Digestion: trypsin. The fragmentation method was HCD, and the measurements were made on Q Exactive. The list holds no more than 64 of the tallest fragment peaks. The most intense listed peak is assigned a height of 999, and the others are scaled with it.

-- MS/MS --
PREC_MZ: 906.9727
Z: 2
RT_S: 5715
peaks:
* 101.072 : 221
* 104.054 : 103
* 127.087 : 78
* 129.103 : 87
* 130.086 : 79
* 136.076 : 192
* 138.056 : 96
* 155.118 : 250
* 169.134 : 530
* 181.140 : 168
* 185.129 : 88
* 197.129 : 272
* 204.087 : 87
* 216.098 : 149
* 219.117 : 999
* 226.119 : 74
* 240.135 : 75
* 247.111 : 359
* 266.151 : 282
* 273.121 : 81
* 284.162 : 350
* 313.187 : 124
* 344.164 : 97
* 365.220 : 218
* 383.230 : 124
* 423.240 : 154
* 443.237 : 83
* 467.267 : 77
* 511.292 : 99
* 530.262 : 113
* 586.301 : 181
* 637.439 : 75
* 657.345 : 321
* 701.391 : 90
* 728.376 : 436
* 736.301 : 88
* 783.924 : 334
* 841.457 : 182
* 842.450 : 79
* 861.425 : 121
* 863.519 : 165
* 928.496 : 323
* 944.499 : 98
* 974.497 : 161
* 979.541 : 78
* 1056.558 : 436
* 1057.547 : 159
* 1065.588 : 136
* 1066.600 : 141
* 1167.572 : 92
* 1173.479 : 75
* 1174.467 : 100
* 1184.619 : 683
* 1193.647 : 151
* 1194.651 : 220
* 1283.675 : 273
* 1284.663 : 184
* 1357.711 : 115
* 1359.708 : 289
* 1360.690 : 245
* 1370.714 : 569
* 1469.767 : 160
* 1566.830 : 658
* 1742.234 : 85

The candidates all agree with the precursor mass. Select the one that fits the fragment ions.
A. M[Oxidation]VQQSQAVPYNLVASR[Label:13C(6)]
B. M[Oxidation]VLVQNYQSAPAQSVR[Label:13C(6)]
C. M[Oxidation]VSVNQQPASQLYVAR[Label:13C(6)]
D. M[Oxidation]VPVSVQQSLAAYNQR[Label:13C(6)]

Answer: D, M[Oxidation]VPVSVQQSLAAYNQR[Label:13C(6)]. Matches (b and y ions) = 4 for A, 4 for B, 4 for C and 18 for D.

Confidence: 99%
Labelled peaks:
mz,ion
101.072,immonium Q
104.054,immonium M
136.076,immonium Y
169.134,internal VP-28
181.140,y1
185.129,internal LA
197.129,internal VP
216.098,internal QS
219.117,a2
247.111,b2
266.151,internal PVS-18
284.162,internal PVS
344.164,b3
383.230,internal VPVS
423.240,y3
443.237,b4
511.292,internal PVSVQ
530.262,b5
586.301,y4
657.345,y5
728.376,y6
783.924,y14^2
841.457,y7
928.496,y8
1056.558,y9
1167.572,y10-17
1184.619,y10
1283.675,y11
1370.714,y12
1469.767,y13
1566.830,y14